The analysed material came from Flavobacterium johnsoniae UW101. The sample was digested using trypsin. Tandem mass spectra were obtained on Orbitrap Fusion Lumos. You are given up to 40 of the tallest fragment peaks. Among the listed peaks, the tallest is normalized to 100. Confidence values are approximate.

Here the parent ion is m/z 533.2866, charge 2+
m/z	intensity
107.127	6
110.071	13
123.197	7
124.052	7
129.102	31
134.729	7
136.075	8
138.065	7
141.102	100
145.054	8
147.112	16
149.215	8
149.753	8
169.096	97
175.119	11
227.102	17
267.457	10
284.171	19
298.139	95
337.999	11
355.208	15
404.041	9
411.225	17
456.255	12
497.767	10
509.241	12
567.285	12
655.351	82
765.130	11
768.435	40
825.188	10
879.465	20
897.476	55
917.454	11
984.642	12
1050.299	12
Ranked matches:
1. [+26.0157]-AAEIAQTAHK (65%)
Observed mass: 1064.559 Da
Annotated peaks: a2 at 141.102, b2 at 169.096, b3 at 298.139, y6 at 655.351, y8 at 897.476, y7 at 768.435, y1-H2O at 129.102, y8-H2O at 879.465, y2 at 284.171, b4 at 411.225, y1 at 147.112, y3 at 355.208, imm. H at 110.071, y5-NH3 at 567.285, y4 at 456.255